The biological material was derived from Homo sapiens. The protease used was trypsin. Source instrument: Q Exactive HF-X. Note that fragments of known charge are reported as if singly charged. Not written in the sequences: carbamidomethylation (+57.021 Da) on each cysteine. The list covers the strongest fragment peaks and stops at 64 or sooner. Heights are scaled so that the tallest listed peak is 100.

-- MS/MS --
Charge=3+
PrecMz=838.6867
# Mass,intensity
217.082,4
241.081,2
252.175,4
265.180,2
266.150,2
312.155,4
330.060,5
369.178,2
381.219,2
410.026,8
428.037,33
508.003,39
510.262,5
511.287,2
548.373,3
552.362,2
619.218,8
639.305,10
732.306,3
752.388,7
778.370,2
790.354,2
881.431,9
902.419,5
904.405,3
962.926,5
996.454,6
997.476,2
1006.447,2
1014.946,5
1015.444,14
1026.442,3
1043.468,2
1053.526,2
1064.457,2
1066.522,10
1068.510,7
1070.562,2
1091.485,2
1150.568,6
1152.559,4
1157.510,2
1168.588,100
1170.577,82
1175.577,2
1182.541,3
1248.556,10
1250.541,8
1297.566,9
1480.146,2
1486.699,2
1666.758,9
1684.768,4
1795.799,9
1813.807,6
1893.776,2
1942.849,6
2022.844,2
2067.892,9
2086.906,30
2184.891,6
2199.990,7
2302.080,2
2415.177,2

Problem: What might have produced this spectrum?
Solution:
1) ESLGSEEES[Phospho]GK[Label:2H(4)]DWDELEEEAR[Label:13C(6)], very high

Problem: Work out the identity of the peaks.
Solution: b2 217.082, y2 252.175, b3-H2O 312.155, b4-H2O 369.178, y3 381.219, y4 510.262, y5 639.305, b7 732.306, y6 752.388, y13-H3PO4 2+ 778.370, y7 881.431, y8 996.454, y17-H3PO4 2+ 1015.444, y9 1182.541, y10 1297.566, y12 1486.699, y14-H3PO4 1684.768, y15-H3PO4 1813.807, y15-H2O 1893.776, y16-H3PO4 1942.849, y18-H3PO4 2086.906, y18 2184.891, y19-H3PO4 2199.990